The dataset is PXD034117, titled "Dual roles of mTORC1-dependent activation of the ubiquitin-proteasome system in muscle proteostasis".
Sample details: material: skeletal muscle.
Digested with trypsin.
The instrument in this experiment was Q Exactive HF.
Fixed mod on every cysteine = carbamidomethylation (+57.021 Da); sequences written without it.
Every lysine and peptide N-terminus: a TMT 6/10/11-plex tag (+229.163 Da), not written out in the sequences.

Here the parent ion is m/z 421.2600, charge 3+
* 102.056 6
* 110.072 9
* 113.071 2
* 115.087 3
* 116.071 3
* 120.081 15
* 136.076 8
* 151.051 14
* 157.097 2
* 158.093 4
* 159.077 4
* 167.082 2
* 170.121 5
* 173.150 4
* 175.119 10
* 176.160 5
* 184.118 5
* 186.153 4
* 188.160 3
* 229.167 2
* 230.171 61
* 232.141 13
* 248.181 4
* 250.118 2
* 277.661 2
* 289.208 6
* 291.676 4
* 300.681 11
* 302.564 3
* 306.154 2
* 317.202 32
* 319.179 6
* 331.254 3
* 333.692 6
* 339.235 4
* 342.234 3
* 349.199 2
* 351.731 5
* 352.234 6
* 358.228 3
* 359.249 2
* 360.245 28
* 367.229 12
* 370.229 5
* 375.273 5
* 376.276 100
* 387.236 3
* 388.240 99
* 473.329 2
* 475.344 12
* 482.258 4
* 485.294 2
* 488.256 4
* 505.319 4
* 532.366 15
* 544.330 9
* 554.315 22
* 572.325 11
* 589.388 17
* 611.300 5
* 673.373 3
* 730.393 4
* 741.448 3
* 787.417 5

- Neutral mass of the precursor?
  A neutral mass of 1260.758 Da follows from (m/z − 1.00728) × 3.

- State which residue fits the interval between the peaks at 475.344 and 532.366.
  It works out to 57.022, which fits glycine (G) (residue mass 57.021).

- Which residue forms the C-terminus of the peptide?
  K = lysine.

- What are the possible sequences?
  {"SAPSTGGVK": "probable"}

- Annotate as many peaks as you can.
  157.097 (int(GV)), 159.077 (int(TG)), 230.171 (intact tag), 289.208 (a1), 317.202 (b1), 359.249 (y1-NH3), 360.245 (a2), 370.229 (b2-H2O), 376.276 (y1), 388.240 (b2), 475.344 (y2), 485.294 (b3), 532.366 (y3), 544.330 (a4), 554.315 (b4-H2O), 572.325 (b4), 589.388 (y4), 673.373 (b5), 730.393 (b6), 787.417 (b7)

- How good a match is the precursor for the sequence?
  Compared with the calculated m/z (421.2554), the error amounts to +10.9 ppm.

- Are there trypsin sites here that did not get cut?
  It has none.

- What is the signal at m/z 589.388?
  Identity of m/z 589.388: y4 - the last 4 residues (GGVK), charge 1+.

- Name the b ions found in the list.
  b1, b2, b3, b4, b5, b6 and b7.